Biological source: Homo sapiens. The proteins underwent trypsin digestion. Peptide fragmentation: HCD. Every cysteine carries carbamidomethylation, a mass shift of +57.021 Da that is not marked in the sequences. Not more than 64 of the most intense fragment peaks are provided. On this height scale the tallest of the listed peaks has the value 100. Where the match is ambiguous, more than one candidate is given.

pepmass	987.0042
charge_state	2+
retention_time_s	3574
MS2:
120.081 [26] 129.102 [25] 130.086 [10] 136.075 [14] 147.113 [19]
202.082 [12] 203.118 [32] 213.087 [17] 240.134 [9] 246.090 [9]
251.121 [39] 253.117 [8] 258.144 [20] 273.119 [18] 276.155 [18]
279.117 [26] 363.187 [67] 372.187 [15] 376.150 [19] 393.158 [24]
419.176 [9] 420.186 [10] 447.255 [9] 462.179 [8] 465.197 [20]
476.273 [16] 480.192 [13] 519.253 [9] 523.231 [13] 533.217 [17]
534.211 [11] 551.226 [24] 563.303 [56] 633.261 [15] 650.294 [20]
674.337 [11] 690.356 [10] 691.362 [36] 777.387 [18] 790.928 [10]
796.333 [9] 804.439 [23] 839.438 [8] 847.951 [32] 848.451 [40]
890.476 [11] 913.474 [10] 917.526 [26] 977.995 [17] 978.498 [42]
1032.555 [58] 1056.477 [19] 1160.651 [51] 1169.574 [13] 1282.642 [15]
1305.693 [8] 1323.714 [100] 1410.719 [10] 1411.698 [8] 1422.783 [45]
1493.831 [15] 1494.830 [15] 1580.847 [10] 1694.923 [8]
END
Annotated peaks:
- y1 +K, 147.113
- y2 +E, 276.155
- y3 +S, 363.187
- y4 +L, 476.273
- y5 +S, 563.303
- y6 +Q, 691.362
- y7 +L, 804.439
- y8 +L, 917.526
- y9 +D, 1032.555
- y10 +K, 1160.651
- y11 +Y, 1323.714
- y12 +V, 1422.783
- y13 +A, 1493.831
- y14 +S, 1580.847
- y14^2, 790.928
- y15^2 +N, 847.951
- y16^2 +M, 913.474
- b2 +FM, 279.117
- b3 +N, 393.158
- b4 +S, 480.192
- b5 +A, 551.226
- b6 +V, 650.294
- b9 +YKD, 1056.477
- b10 +L, 1169.574
- b11 +L, 1282.642
- b12 +Q, 1410.719
- y1-H2O, 129.102
- y1-NH3, 130.086
- y2-H2O, 258.144
- y6-NH3, 674.337
- y11-H2O, 1305.693
- y15-NH3^2, 839.438
- b4-H2O, 462.179
- b5-H2O, 533.217
- b6-NH3, 633.261
- b7-NH3, 796.333
- a2, 251.121
- a5, 523.231
- parent-H2O^2, 977.995
- parent-NH3^2, 978.498
- NS internal, 202.082
- MN internal, 246.090
- NSA internal, 273.119
- NSAV internal, 372.187
- immonium F, 120.081
- immonium Y, 136.075
- y15^2 iso1, 848.451
- y13 iso1, 1494.830
Likeliest peptide: FMNSAVYKDLLQSLSEK
Confidence: 99%
Competing matches: none close
PTMs: none | Monoisotopic mass: 1971.9976 Da | Mass error: -1.9 ppm | Matched intensity: 85% | Cleavages seen: 16 of 16